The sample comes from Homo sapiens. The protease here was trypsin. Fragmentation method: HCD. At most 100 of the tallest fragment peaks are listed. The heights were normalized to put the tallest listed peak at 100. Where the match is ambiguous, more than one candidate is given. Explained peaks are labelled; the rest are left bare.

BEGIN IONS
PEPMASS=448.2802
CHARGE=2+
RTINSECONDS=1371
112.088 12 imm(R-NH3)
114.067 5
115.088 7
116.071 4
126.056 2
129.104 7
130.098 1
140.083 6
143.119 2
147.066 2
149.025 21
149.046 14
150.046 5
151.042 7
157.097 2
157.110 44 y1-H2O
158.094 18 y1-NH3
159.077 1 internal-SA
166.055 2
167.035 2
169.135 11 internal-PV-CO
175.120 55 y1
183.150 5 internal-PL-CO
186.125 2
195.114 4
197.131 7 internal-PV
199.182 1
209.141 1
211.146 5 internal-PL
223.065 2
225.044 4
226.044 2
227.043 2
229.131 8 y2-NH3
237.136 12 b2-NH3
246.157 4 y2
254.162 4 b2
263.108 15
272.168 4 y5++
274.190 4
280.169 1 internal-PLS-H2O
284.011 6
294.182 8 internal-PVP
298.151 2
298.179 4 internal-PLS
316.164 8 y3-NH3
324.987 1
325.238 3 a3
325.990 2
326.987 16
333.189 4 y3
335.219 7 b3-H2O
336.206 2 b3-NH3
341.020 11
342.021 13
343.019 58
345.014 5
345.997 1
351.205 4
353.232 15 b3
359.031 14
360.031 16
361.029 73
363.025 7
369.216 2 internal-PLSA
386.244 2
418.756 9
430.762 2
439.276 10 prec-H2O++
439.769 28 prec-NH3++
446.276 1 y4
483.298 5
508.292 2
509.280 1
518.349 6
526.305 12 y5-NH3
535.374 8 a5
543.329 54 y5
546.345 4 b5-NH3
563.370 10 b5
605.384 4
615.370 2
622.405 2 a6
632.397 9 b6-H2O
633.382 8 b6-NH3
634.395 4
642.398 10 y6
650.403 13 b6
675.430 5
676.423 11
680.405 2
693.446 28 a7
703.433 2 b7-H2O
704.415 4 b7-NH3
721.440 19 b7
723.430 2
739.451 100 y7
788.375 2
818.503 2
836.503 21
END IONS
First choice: RPVPLSAR [0.99]
Modifications: none; Elemental formula: C39H70N14O10; Calculated monoisotopic mass: 894.5399 Da; Source protein: Serine protease 33 (PRSS33, Q8NF86); Position in protein: 134-141